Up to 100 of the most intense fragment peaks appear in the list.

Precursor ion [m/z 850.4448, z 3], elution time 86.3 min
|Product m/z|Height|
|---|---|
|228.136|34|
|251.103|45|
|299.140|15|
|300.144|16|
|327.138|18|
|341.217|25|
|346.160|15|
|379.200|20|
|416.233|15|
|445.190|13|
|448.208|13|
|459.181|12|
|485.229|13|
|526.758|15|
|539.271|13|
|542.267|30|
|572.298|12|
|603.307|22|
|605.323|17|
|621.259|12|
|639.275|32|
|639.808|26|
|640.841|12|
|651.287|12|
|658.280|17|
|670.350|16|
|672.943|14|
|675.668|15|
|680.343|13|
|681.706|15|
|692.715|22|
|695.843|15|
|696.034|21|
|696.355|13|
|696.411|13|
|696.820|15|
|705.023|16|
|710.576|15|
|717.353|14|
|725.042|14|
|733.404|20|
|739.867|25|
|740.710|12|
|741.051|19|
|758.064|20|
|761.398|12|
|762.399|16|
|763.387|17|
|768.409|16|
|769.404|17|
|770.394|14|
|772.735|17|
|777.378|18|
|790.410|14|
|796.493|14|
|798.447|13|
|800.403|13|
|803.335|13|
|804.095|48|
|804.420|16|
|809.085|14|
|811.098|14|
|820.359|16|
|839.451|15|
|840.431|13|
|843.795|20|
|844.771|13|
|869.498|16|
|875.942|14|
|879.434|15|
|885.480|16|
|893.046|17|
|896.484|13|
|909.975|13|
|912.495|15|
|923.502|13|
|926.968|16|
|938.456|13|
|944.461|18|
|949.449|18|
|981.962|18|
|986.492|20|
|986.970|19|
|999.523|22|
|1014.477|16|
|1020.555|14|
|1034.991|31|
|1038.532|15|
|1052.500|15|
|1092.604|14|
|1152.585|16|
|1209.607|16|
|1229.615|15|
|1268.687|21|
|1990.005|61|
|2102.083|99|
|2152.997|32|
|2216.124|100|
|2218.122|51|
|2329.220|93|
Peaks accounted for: 251.103 a(2), 341.217 int(ILN), 379.200 int(YSK), 639.275 b(5)-H2O, 696.820 b(11)^2, 803.335 b(6)-NH3, 820.359 b(6), 844.771 p-NH3^3, 938.456 b(15)^2, 986.492 b(16)-NH3^2, 1092.604 y(18)^2, 2102.083 b(17), 2216.124 b(18), 2329.220 b(19)
Peptide candidates:
- DYSKYYKTIDDLKNQILNLTT (90%)
Elemental formula: C115H181N27O38 | Calculated mass: 2548.3061 Da | Explained intensity: 25% | Bond coverage: 7 of 20 | Residues the ladder does not order: D1-S3, K4-Y6, K7-D11, L12-Q15

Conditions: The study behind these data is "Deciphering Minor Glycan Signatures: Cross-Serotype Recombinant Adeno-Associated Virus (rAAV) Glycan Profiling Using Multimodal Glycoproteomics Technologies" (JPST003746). rAAV preparations enriched with Urtica dioica lectin at protein level, optionally Asp-N digested and glycopeptides re-enriched with UDA; LC-MS/MS on timsTOF fleX for glycopeptide identification. Sample conditions: organism: adeno-associated virus (recombinant vector); material: purified recombinant AAV vector preparation. The peptides result from digestion with Asp-N. Source instrument: timsTOF fleX MALDI-2.